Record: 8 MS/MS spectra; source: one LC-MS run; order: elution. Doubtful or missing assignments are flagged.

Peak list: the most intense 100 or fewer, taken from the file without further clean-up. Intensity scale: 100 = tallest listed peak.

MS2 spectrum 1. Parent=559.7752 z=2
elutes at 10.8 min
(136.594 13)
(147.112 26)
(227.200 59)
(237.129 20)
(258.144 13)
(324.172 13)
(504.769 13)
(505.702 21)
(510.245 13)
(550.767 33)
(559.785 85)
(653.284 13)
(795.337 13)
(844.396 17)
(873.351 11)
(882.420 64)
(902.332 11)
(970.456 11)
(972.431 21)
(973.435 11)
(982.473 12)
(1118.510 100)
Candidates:
  VHSVEEYQK (very likely)
Share of listed intensity explained: 53%
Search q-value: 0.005
Residues whose order the peaks leave open: V4-Y7
What each peak is: 147.112 y1, 237.129 b2, 258.144 y2-NH3, 324.172 b3, 510.245 y8²⁺, 550.767 precursor-H2O²⁺, 559.785 precursor²⁺, 844.396 b7, 882.420 y7, 972.431 b8, 973.435 b8 isotope

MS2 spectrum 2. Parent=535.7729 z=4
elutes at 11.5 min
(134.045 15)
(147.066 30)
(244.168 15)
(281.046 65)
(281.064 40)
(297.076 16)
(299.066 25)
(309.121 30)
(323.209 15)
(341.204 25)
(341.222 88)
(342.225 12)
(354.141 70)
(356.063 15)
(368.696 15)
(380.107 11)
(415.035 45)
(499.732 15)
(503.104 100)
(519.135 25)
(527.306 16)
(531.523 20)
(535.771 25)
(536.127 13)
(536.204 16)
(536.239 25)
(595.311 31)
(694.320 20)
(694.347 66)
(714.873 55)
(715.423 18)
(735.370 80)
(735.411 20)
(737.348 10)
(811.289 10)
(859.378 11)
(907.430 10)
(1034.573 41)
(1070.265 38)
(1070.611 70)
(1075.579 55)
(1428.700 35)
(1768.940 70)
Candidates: none found

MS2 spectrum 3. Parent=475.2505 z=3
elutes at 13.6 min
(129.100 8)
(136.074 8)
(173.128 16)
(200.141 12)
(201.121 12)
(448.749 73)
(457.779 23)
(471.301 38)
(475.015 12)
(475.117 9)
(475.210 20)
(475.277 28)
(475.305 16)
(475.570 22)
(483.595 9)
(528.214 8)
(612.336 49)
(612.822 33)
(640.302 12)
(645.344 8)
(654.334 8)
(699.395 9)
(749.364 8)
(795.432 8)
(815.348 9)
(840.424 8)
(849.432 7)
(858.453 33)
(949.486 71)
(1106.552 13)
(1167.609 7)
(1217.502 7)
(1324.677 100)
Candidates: none found

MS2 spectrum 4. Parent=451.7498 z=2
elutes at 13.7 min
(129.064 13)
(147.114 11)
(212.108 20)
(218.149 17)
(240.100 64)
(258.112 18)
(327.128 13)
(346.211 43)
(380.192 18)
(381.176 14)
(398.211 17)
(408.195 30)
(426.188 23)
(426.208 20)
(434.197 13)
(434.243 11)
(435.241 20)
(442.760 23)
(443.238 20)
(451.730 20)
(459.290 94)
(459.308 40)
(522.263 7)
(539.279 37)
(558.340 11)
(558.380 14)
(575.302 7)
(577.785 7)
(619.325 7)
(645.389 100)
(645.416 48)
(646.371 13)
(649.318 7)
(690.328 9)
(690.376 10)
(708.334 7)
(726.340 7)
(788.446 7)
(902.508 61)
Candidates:
  EQSVLQAK (near certain)
Share of listed intensity explained: 58%
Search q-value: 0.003
Residues whose order the peaks leave open: E1-Q2
What each peak is: 147.114 y1, 218.149 y2, 240.100 b2-H2O, 258.112 b2, 327.128 b3-H2O, 346.211 y3, 426.208 b4-H2O, 442.760 precursor-H2O²⁺, 443.238 precursor-NH3²⁺, 459.290 y4, 539.279 b5-H2O, 558.380 y5, 645.389 y6, 902.508 precursor

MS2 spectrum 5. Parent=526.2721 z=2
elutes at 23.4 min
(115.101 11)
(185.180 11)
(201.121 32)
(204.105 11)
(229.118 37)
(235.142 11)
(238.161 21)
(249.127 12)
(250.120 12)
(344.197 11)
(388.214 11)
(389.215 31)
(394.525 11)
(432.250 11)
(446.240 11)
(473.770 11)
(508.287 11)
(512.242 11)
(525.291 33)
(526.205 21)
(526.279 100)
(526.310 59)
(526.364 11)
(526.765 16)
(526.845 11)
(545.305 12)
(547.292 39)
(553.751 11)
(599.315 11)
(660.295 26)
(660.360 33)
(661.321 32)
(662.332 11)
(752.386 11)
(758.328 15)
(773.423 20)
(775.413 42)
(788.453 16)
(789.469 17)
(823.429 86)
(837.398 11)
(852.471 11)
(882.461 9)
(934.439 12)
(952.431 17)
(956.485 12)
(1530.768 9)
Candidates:
  VEYLDSLGR (very likely)
Share of listed intensity explained: 35%
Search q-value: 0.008
Residues whose order the peaks leave open: V1-E2, S6-R9
What each peak is: 201.121 a2, 229.118 b2, 432.250 y4, 526.279 precursor²⁺, 547.292 y5, 660.360 y6, 823.429 y7, 934.439 y8-H2O

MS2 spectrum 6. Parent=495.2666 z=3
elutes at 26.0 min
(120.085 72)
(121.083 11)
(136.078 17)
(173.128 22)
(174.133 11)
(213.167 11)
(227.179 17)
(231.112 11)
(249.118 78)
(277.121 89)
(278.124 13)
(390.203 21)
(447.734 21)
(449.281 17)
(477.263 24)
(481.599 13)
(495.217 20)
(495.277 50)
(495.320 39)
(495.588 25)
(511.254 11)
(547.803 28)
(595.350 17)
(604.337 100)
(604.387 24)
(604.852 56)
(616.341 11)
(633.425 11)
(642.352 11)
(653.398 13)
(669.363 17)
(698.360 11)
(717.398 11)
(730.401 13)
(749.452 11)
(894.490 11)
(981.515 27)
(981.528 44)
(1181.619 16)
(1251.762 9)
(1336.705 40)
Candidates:
  FEIISPHTGDVLR (likely)
What each peak is: 120.085 a1, 227.179 internal II, 249.118 a2, 277.121 b2, 278.124 b2 isotope, 390.203 b3, 447.734 y8²⁺, 495.277 precursor³⁺, 547.803 y10²⁺, 595.350 y11-H2O²⁺, 604.337 y11²⁺, 642.352 y6-H2O, 669.363 b6-H2O, 894.490 y8, 981.515 y9, 1336.705 y12

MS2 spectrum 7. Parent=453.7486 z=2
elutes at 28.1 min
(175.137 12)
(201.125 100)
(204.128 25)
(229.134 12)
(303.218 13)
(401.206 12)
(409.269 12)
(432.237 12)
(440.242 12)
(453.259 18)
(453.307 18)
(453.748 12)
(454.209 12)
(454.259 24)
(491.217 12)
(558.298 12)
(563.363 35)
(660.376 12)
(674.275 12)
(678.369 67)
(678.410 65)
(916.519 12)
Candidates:
  DLDFIVGK (very likely)
Share of listed intensity explained: 51%
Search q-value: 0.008
Residues whose order the peaks leave open: D1-L2, I5-V6, G7-K8
What each peak is: 201.125 a2, 204.128 y2, 453.748 precursor²⁺, 491.217 b4, 563.363 y5, 660.376 y6-H2O, 678.369 y6

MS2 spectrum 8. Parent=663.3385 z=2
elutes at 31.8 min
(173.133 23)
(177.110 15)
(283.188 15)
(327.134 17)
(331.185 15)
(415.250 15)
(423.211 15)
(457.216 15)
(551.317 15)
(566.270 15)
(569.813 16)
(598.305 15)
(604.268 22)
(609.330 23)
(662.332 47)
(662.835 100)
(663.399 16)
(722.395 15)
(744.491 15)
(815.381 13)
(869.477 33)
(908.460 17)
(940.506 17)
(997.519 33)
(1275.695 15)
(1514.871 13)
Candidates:
  [Acetyl]-ASQQFLDLYAK (likely)
What each peak is: 457.216 b4, 598.305 y10-NH3²⁺, 604.268 b5, 609.330 y5, 722.395 y6, 815.381 b7-NH3, 869.477 y7, 997.519 y8

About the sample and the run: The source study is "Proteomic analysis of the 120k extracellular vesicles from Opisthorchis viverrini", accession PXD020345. The sample was taken from Opisthorchis viverrini. Experimental condition: material: 120k extracellular vesicles from adult worm excretory/secretory products; medium: RPMI 1640 with 1% glucose; extract: intravesicular cargo proteins (sonication release); fraction: gel slice 3. Enzymatic digestion was performed using trypsin. MS instrument: TripleTOF 6600.